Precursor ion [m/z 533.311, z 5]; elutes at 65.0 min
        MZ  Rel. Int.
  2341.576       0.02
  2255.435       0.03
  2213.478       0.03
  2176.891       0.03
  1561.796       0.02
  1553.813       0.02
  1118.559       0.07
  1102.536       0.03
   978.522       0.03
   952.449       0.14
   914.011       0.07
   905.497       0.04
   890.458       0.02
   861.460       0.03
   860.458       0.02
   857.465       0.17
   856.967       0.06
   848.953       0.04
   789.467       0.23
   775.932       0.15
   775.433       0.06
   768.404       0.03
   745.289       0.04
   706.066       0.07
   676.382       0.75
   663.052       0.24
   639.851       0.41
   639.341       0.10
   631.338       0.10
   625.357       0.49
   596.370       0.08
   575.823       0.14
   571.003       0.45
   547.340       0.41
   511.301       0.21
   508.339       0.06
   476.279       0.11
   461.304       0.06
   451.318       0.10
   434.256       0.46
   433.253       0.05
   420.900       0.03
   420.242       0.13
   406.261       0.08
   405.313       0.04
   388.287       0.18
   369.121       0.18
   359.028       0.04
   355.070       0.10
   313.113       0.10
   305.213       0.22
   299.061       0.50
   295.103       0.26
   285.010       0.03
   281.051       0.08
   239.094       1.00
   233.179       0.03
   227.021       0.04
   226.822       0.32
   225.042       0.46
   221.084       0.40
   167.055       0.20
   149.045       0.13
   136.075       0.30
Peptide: (tmtpro)-EIEIYK(tmtpro)QELRDEGK(tmtpro)
Estimated probability: 99%
Lower-ranked matches: none
Elemental formula: C100[13C]21H199N23[15N]6O36
Theoretical neutral mass: 2661.5159 Da
Cleavages seen: 10 of 13
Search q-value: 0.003
Order not shown by the fragments: L9-E12
Identified fragments:
- 451.318: y1
- 508.339: y2
- 511.301: y6²⁺
- 575.823: y7²⁺
- 639.851: y8²⁺
- 571.003: y9³⁺
- 625.357: y10³⁺
- 663.052: y11³⁺
- 706.066: y12³⁺
- 434.256: b1
- 547.340: b2
- 676.382: b3
- 789.467: b4
- 631.338: y8-NH3²⁺
- 406.261: a1
- 596.370: int. YK(tmtpro)
- 136.075: imm(Y)
- 305.213: whole tag

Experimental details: Proteolytic enzyme: trypsin. The experiment used Orbitrap Fusion Lumos as its mass spectrometer.